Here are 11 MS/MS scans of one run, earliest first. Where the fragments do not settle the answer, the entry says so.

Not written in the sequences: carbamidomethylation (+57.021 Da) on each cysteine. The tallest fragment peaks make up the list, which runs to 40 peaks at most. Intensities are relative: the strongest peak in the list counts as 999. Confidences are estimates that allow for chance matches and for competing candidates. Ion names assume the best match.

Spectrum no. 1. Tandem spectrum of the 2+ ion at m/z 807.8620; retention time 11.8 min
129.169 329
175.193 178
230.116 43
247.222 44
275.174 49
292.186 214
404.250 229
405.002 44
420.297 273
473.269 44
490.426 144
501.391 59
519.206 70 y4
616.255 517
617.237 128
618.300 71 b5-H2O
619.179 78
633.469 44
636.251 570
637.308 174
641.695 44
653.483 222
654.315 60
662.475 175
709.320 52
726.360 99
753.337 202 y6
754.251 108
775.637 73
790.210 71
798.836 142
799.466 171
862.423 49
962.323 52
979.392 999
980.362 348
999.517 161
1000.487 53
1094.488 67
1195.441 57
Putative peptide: YKQTDPEHPDNDR
Conf.: 60%
Not ruled out: anything else (40%)

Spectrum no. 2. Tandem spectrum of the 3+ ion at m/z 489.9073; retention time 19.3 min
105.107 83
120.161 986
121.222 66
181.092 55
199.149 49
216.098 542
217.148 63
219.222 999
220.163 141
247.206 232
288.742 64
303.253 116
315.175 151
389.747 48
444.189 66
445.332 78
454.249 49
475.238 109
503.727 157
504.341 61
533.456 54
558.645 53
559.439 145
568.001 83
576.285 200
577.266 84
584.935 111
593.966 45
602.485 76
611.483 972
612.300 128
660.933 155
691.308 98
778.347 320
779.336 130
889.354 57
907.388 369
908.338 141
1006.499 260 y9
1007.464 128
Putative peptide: FVSQVESDTGDRK
Conf.: 60%
Not ruled out: anything else (40%)

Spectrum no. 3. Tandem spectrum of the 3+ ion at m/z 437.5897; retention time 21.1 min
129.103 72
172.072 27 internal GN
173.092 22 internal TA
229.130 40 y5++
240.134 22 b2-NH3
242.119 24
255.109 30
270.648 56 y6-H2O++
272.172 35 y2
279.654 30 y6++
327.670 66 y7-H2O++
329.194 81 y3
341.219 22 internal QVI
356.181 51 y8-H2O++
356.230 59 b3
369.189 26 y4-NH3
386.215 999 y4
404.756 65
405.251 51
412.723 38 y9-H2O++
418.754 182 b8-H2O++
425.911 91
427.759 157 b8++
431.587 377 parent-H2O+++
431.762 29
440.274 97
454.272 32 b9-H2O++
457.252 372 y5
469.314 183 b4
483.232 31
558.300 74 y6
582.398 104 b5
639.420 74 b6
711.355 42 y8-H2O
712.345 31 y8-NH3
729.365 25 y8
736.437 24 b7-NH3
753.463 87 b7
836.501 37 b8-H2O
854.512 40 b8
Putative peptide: KQVILGNTAGGPR
Conf.: 99%
Calculated mass: 1309.7466 Da
Precursor mass error: +0.5 ppm
Explained intensity: 87%
Stretches of unproven order: K1-V3, P12-R13

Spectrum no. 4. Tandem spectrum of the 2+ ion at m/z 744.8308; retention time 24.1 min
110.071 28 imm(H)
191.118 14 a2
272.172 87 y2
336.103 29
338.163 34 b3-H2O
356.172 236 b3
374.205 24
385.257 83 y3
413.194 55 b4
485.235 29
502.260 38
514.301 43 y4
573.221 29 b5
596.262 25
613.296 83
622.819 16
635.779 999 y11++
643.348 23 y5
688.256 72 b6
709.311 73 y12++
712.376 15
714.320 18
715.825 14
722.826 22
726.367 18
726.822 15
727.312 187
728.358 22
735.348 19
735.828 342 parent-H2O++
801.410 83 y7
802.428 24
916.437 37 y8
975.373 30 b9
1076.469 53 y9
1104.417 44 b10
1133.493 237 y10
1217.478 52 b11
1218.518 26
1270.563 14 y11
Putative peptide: AFHGCDSAEELPR
Conf.: 99%
Calculated mass: 1487.6463 Da
Precursor mass error: +0.5 ppm
Explained intensity: 81%
Stretches of unproven order: S7-A8, P12-R13

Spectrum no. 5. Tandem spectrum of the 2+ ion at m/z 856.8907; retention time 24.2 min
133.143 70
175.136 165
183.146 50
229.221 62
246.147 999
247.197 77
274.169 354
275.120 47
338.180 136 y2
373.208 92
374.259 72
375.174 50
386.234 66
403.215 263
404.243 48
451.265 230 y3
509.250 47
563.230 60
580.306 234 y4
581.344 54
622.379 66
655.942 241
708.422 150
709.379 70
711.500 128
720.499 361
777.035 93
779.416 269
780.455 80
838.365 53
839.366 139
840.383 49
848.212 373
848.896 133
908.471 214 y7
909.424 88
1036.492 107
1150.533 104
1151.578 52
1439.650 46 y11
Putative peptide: CIECNQEAKELYR
Conf.: 90%
Calculated mass: 1711.7658 Da
Precursor mass error: +0.6 ppm
Explained intensity: 14%
Stretches of unproven order: C1-I2, E3-Q6, E7-K9, Y12-R13

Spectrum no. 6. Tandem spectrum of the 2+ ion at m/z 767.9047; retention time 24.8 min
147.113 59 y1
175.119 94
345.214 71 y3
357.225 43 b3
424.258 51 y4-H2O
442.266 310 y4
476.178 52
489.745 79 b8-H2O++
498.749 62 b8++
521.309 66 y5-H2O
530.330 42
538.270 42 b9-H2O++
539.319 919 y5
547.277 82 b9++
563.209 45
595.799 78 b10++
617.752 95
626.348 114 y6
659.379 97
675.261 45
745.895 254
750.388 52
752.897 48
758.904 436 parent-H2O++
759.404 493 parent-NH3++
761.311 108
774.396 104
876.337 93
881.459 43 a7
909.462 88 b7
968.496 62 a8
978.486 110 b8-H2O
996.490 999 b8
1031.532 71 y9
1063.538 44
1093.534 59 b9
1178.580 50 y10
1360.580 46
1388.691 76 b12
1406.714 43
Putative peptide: TVRFQNYSPPPTK
Conf.: 99%
Calculated mass: 1533.7940 Da
Precursor mass error: +0.6 ppm
Explained intensity: 78%
Stretches of unproven order: T1-R3, Q5-Y7, P11-T12

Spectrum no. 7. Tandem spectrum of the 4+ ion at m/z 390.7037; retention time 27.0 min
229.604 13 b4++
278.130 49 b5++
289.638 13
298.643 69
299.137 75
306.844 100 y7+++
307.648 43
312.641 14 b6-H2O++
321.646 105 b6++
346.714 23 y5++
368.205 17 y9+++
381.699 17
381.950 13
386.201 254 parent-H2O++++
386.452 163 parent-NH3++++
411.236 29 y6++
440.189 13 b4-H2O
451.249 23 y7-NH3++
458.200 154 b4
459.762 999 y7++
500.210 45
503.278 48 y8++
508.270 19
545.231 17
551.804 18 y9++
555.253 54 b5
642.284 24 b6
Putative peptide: GREDPSPETFRLR
Conf.: 90%
Calculated mass: 1558.7852 Da
Precursor mass error: +0.3 ppm
Explained intensity: 87%
Stretches of unproven order: G1-D4, T9-R13

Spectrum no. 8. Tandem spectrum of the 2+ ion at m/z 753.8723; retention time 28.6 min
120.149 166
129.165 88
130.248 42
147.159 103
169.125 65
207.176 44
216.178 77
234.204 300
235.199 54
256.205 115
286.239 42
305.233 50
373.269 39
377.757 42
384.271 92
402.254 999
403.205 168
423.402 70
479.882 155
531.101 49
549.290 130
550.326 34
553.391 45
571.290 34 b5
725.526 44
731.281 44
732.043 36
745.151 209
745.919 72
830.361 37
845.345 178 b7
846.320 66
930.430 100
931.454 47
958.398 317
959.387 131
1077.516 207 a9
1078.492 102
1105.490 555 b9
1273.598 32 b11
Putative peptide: RESPTCNLFPASK
Conf.: 90%
Calculated mass: 1505.7297 Da
Precursor mass error: +0.3 ppm
Explained intensity: 19%
Stretches of unproven order: R1-T5, C6-N7, L8-F9, P10-A11, S12-K13

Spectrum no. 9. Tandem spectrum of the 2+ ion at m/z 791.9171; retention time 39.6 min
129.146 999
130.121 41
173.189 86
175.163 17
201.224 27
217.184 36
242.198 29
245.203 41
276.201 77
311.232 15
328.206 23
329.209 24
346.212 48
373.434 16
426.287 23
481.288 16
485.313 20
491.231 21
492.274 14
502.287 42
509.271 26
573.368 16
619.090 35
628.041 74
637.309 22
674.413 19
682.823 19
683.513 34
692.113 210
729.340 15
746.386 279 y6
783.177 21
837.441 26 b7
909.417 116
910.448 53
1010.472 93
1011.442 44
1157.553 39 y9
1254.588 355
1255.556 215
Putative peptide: SLKPFTYPFPETR
Conf.: 60%
Not ruled out: anything else (40%)

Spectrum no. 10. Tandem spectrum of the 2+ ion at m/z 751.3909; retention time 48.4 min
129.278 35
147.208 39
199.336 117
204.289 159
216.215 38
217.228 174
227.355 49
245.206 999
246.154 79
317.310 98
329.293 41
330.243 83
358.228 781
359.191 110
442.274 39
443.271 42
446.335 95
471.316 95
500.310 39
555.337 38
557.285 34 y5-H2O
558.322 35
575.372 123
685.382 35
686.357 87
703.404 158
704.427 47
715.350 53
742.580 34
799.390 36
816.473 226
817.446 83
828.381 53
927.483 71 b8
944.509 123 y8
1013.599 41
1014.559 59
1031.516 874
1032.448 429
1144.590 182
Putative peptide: DELISQLQEELGK
Conf.: 60%
Not ruled out: anything else (40%)

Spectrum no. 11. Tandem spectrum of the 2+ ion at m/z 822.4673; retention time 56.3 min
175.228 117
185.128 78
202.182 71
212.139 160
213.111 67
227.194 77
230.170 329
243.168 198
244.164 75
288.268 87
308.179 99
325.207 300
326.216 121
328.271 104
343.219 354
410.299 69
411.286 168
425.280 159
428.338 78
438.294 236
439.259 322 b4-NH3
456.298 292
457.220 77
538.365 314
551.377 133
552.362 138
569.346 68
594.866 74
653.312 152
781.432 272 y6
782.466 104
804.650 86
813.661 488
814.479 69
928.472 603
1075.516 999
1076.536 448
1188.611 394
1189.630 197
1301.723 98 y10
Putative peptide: QTLLIFFQDLHIR
Conf.: 60%
Not ruled out: anything else (40%)

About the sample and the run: The sample: run type: standard. For these spectra the fragmentation method was HCD. Material: synthetic peptides.